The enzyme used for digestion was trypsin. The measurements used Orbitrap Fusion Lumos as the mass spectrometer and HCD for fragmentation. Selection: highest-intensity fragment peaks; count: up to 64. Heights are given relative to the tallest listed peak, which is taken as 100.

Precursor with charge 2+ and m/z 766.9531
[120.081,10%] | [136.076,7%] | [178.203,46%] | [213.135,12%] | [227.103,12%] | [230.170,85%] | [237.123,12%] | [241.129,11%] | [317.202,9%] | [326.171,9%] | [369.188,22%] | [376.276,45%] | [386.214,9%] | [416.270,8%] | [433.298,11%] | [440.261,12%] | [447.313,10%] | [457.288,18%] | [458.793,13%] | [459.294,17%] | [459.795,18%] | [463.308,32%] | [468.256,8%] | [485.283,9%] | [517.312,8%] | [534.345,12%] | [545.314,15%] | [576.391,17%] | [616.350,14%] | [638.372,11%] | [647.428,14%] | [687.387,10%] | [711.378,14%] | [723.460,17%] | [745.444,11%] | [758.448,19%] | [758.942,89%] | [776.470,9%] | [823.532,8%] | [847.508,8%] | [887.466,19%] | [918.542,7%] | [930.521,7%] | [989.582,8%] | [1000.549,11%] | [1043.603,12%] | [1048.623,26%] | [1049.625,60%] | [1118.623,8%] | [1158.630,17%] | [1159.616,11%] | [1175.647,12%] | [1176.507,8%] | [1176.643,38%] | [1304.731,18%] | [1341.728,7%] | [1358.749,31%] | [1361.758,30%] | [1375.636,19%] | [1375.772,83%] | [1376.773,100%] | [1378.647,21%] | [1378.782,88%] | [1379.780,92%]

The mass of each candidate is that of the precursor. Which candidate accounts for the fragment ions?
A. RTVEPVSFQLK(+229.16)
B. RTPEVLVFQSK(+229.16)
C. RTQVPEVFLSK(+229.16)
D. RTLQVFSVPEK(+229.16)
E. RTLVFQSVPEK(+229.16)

Chosen: C (RTQVPEVFLSK(+229.16)).

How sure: near certain
Matched peaks:
- imm. F, 120.081
- whole tag, 230.170
- b2-NH3, 241.129
- internal VPE, 326.171
- b3-NH3, 369.188
- y1, 376.276
- b3, 386.214
- a4, 457.288
- y2, 463.308
- b4-NH3, 468.256
- b4, 485.283
- y3, 576.391
- y9++, 638.372
- b6, 711.378
- y4, 723.460
- y7, 1048.623